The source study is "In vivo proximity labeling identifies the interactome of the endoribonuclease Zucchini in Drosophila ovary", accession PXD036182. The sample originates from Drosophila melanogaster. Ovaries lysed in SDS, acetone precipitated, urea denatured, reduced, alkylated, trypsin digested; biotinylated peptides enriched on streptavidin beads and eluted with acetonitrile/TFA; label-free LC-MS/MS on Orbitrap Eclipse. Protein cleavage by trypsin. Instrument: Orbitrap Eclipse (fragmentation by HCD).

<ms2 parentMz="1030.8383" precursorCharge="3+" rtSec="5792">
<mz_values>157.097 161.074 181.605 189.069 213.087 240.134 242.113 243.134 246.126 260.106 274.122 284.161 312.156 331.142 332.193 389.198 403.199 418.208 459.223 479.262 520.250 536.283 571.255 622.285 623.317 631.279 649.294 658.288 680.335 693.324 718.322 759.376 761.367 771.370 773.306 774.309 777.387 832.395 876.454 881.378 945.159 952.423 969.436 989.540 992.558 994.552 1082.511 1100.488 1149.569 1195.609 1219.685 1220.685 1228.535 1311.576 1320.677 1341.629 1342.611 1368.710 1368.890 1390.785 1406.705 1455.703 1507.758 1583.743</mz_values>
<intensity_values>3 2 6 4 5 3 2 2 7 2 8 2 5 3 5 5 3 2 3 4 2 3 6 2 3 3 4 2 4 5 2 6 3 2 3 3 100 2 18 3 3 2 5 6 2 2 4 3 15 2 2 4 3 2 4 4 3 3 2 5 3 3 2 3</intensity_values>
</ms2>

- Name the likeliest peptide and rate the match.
  GMAPDVFYAFELLETSGIC(cam)IVPGSGFGQK
Match probability: 99%

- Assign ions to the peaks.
  a2 at 161.074, b2 at 189.069, int(PD) at 213.087, y4++ at 240.134, int(PGS) at 242.113, int(EL) at 243.134, int(IC(cam)-CO) at 246.126, b3 at 260.106, int(IC(cam)) at 274.122, int(PDV) at 312.156, int(GIC(cam)) at 331.142, y3 at 332.193, y8++ at 389.198, int(PDVF) at 459.223, y4 at 479.262, y5 at 536.283, b6 at 571.255, int(PDVFY) at 622.285, y6 at 623.317, y7 at 680.335, int(PDVFYA) at 693.324, b7 at 718.322, y8-H2O at 759.376, y8 at 777.387, y9 at 876.454, b8 at 881.378, b9 at 952.423, y10 at 989.540, y11 at 1149.569, b11 at 1228.535, b12 at 1341.629, y14 at 1406.705, y15 at 1507.758, b14 at 1583.743

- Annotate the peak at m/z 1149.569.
  m/z 1149.569 = y11; the last 11 residues (CIVPGSGFGQK), charge 1+.

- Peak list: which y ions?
  y3, y4, y5, y6, y7, y8, y9, y10, y11, y14 and y15.

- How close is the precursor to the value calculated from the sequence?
  Referenced to the computed m/z of 1030.8366, the error is +1.7 ppm.